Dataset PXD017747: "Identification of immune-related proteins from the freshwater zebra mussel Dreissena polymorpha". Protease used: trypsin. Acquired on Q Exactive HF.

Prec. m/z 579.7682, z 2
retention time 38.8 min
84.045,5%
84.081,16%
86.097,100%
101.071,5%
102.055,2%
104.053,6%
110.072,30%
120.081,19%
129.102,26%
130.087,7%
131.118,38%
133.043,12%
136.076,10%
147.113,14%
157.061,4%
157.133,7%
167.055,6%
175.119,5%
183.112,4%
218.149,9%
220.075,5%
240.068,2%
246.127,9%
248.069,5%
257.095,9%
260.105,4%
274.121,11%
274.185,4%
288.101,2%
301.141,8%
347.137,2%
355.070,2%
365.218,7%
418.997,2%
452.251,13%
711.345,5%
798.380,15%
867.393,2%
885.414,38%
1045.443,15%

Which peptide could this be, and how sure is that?
* IC[+57.0215]SSMQSFAK	firm, 99%

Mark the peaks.
147.113 [y1] | 218.149 [y2] | 365.218 [y3] | 452.251 [y4] | 711.345 [y6] | 798.380 [y7] | 885.414 [y8] | 1045.443 [y9] | 274.121 [b2] | 129.102 [y1-H2O] | 130.087 [y1-NH3] | 867.393 [y8-H2O] | 246.127 [a2] | 220.075 [int(C[+57.0215]S-CO)] | 248.069 [int(C[+57.0215]S)] | 260.105 [int(MQ)] | 347.137 [int(SMQ)] | 84.045 [immonium Q-NH3] | 84.081 [immonium K-NH3] | 86.097 [immonium L/I] | 101.071 [immonium Q] | 104.053 [immonium M] | 120.081 [immonium F] | 133.043 [immonium C(cam)]

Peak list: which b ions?
b2.